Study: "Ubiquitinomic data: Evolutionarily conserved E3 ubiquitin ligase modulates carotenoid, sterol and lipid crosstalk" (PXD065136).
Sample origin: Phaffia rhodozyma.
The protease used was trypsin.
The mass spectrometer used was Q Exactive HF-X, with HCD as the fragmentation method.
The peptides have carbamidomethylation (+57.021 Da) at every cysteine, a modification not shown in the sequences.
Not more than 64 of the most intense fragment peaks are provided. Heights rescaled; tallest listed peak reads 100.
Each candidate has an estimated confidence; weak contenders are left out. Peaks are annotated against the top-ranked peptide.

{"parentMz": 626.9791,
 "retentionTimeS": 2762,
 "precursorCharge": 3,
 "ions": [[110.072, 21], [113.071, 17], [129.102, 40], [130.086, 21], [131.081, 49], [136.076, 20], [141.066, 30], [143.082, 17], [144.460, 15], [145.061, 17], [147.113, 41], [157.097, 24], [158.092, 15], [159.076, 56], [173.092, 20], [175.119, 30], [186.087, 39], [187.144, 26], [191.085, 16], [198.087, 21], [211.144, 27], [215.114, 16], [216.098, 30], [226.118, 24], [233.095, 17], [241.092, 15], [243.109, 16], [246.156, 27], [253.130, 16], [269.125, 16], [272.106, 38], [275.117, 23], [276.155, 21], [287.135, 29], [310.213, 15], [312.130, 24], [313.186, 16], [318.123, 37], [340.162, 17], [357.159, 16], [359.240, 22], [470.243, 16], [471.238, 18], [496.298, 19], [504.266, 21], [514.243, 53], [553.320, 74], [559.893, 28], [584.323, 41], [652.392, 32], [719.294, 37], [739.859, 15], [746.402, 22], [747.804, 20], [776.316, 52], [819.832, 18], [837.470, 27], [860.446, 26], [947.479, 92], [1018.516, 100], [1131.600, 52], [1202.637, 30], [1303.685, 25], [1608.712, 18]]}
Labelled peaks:
- 129.10: y1-H2O
- 130.09: y1-NH3
- 131.08: a2
- 141.07: b2-H2O
- 147.11: y1
- 159.08: b2
- 269.13: int TNA-H2O
- 272.11: b3-H2O
- 276.16: y2
- 287.14: int TNA
- 504.27: y4
- 746.40: y5
- 860.45: y6
- 947.48: y7
- 1018.52: y8
- 1131.60: y9
- 1202.64: y10
- 1303.69: y11
Rank 1: ASMTNATALASNK[+114.0429]DIEK
Estimated confidence: almost certain, 99%
Lower-ranked matches: none in contention
Modifications: a diglycine remnant of ubiquitin on K13
Precursor error: +0.1 ppm
Intensity explained: 39%
Bond coverage: 11 of 16
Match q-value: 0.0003
Neutral mass: 1877.915 Da